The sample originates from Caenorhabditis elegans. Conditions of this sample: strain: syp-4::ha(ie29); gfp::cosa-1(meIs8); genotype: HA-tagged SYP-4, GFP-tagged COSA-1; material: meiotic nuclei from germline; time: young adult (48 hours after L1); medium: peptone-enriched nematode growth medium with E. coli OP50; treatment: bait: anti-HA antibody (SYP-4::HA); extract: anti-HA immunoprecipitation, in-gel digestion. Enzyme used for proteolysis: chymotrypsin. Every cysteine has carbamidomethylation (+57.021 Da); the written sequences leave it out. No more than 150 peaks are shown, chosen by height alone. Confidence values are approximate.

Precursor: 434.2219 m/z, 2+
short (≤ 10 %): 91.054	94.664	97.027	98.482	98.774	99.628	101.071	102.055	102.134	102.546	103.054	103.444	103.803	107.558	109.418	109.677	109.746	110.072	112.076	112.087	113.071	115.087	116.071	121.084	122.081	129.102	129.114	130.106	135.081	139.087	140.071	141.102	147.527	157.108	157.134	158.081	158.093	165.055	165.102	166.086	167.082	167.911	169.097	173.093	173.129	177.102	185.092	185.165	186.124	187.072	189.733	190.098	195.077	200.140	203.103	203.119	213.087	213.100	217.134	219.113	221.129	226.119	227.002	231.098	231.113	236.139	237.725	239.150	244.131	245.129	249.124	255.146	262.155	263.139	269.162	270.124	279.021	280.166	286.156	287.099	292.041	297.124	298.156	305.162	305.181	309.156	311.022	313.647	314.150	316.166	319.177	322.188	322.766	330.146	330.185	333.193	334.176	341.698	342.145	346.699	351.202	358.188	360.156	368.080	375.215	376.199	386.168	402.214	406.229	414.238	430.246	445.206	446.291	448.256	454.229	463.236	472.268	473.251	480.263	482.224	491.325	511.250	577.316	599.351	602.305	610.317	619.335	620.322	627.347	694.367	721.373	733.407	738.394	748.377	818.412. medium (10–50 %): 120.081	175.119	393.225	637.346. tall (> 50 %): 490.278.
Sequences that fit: {"ETFPAFR": "99%"}
Modified residues: none | Error: +0.7 ppm | From protein: NADH dehydrogenase [ubiquinone] iron-sulfur protein 3, mitochondrial (nuo-2, Q86NC2) | Position in protein: 237-243 | Measured neutral mass: 866.429 Da | Peptide ends: one end was not made by the enzyme
Marked peaks:
490.278 → y4+
120.081 → immonium F
393.225 → y3+
175.119 → y1+
637.346 → y5+
213.087 → b2-H2O+
322.188 → y2+
473.251 → y4-NH3+
305.162 → y2-NH3+
169.097 → internal-PA
203.103 → a2+
316.166 → internal-FPA
141.102 → internal-PA-CO
231.098 → b2+
376.199 → y3-NH3+
221.129 → internal-TF-CO
121.084 → immonium F 13C
158.093 → y1-NH3+
102.055 → a1+
620.322 → y5-NH3+
472.268 → y4-H2O+
217.134 → internal-FP-CO
738.394 → y6+
219.113 → internal-AF
245.129 → internal-FP
360.156 → b3-H2O+
112.087 → immonium R-NH3
319.177 → y5++
231.113 → internal-TF-H2O
157.108 → y1-H2O+
463.236 → internal-FPAF
249.124 → internal-TF
375.215 → y3-H2O+
721.373 → y6-NH3+
129.114 → immonium R